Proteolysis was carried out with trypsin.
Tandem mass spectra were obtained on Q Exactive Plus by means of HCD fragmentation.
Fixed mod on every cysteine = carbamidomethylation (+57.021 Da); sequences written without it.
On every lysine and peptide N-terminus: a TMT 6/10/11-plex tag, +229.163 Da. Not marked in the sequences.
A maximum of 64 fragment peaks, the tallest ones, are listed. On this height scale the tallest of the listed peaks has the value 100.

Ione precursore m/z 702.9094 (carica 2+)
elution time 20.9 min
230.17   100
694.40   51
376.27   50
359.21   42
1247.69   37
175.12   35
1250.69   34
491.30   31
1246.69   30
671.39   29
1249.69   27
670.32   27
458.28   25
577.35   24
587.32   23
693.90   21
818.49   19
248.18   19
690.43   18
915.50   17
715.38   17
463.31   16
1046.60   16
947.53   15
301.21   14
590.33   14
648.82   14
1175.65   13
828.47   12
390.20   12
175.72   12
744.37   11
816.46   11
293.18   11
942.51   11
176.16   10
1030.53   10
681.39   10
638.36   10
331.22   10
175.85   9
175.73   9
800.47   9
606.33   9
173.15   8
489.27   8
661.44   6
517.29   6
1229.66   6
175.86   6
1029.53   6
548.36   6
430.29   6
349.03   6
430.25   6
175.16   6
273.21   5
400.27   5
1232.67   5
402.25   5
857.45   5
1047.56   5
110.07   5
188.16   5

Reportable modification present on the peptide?
No modifications to list.

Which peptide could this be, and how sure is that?
EVEQLNSK (good, 90%); AEAQDIATK (speculative, 5%)

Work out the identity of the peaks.
mz,ion
230.17,whole tag
331.22,a1
359.21,b1
376.27,y1
430.29,a2
458.28,b2
463.31,y2
577.35,y3
587.32,b3
690.43,y4
693.90,precursor-H2O 2+
694.40,precursor-NH3 2+
715.38,b4
800.47,y5-H2O
818.49,y5
828.47,b5
942.51,b6
947.53,y6
1029.53,b7
1046.60,y7

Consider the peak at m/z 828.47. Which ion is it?
The m/z 828.47 peak is b5, meaning the first 5 residues (EVEQL), charge 1+.

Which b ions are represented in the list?
b1, b2, b3, b4, b5, b6 and b7.